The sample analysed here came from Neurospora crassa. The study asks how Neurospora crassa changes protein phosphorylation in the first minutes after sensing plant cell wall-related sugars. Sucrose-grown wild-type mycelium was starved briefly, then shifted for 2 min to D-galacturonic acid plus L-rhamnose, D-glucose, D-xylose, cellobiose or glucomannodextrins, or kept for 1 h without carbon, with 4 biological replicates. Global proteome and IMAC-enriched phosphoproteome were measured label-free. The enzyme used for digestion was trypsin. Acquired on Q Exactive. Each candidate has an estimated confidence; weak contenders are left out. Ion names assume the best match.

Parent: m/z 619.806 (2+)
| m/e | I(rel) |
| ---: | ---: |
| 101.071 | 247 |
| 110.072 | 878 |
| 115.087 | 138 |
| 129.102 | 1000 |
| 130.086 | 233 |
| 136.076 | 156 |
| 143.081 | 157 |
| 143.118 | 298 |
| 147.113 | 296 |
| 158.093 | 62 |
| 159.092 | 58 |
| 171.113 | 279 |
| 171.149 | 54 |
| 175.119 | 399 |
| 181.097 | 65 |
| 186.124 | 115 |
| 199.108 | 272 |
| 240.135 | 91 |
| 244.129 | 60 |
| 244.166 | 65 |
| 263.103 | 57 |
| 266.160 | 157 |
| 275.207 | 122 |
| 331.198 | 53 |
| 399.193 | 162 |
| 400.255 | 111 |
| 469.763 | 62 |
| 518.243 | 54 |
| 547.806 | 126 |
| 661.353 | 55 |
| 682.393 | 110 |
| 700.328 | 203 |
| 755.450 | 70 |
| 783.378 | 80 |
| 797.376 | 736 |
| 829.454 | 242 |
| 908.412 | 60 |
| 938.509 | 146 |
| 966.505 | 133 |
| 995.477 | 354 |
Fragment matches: {"y1 +R": 175.119, "y6": 700.328, "y7 +P": 797.376, "y7 2+": 399.193, "y9 +PT": 995.477, "b2 +AA": 143.081, "b3 +T": 244.129, "y1-NH3": 158.093, "a2": 115.087, "imm. Y": 136.076}
First choice: AATPTPSSTSYR (very likely, 90%)
Elemental formula: C52H83N15O20; Taxon: Neurospora crassa; Measured neutral mass: 1237.597 Da